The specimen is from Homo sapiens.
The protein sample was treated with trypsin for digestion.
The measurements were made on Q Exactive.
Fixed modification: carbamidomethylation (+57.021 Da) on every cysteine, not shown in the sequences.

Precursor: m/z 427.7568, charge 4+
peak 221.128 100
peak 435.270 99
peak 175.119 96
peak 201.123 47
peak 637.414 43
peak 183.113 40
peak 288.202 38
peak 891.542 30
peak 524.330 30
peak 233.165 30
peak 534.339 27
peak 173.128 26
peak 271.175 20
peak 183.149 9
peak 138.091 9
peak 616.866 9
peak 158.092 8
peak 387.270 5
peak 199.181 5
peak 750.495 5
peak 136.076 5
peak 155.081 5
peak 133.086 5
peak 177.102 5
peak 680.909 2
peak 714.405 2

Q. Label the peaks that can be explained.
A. 158.09 [y1-17] | 173.13 [a2] | 175.12 [y1] | 183.11 [b2-18] | 201.12 [b2] | 271.18 [y2-17] | 288.20 [y2] | 435.27 [y3] | 524.33 [y8(2+)] | 534.34 [y4] | 616.87 [y10(2+)] | 680.91 [y11(2+)] | 891.54 [y7]

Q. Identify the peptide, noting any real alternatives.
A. VTFKANRPFLVFIR, probability 99%

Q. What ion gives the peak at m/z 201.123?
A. What appears at m/z 201.123 is b2, namely the first 2 residues (VT), charge 1+.

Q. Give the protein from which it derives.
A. Antithrombin-III (SERPINC1, P01008), residues 432 to 445.

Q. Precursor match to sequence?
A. By calculation the m/z is 427.7569, which means an error of -0.2 ppm.